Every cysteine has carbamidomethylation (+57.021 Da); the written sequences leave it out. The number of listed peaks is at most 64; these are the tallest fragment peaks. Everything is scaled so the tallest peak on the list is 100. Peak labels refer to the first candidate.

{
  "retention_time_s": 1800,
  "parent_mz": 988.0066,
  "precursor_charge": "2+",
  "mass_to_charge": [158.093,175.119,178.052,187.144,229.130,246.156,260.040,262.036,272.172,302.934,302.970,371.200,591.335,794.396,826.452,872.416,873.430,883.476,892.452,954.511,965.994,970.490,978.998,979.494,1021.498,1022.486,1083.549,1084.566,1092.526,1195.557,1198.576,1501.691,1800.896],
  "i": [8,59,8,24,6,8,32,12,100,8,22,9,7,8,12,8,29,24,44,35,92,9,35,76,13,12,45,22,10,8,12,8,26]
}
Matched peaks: precursor-NH3(2+) = 979.494, y1 = 175.119, y12 = 1083.549, b8 = 892.452, precursor-H2O(2+) = 978.998, y11 = 954.511, b19 = 1800.896, y10 = 883.476, a2 = 187.144, b9 = 1021.498, y9 = 826.452, y13 = 1198.576, b10 = 1092.526, y4-NH3 = 371.200, b16(2+) = 794.396, y2 = 246.156, y18-NH3(2+) = 872.416, y1-NH3 = 158.093, y2-NH3 = 229.130
Match: TISGVYRDEAGPAGNVAAAR
Confidence: probable
PTMs: none | Formula: C83H135N27O29 | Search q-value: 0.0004 | From protein: methylmalonyl-CoA mutase (mutB, Q0RFZ8) | Measured neutral mass: 1973.999 Da

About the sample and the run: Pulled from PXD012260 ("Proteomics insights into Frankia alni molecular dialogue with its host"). The sample material stems from Frankia alni ACN14a. Conditions of this sample: strain: ACN14a. Enzymatic digestion was performed using trypsin. The data come from Q Exactive.